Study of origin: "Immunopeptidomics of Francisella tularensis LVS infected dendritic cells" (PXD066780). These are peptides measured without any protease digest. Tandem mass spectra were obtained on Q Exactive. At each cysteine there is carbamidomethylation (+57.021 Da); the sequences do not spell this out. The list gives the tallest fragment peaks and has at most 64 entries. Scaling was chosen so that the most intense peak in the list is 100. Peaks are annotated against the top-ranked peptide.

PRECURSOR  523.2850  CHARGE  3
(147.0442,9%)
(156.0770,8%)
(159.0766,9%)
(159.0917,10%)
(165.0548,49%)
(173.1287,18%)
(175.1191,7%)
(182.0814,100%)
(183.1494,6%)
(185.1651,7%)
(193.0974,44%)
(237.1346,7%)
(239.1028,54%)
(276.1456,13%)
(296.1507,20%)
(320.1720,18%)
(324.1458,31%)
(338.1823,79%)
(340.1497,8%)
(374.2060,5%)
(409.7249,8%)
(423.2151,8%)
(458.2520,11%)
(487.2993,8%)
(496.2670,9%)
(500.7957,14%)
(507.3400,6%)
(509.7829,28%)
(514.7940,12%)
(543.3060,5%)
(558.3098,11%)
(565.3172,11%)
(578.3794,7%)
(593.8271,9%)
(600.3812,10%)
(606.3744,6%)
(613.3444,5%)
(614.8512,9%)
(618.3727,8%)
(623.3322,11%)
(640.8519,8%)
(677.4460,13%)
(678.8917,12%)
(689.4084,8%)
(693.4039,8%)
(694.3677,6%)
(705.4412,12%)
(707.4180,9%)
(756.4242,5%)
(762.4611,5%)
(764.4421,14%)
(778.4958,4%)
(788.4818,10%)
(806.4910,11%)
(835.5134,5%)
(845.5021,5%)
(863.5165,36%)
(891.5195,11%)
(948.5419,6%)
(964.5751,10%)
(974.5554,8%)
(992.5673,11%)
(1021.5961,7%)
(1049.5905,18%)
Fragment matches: y1 +Y (182.0814), y2 +G (239.1028), y3 +T (340.1497), b3 +TVH (338.1823), b5 +WV (623.3322), b6 +A (694.3677), b9^2 +PRA (509.7829), b10^2 +P (558.3098), b11^2 +I (614.8512), b3-H2O (320.1720), a2 (173.1287), internal VHW (423.2151), W immonium (159.0917)
Best match: TVHWVAPRAPITGY - 0.99
PTMs: none; Formula: C74H110N20O18; Monoisotopic mass: 1566.8307 Da; Precursor mass error: +1.6 ppm; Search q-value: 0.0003; Taxon: Mus musculus; Neutral mass: 1566.833 Da; Order taken from the database: T1-H3, W4-V5, P7-A9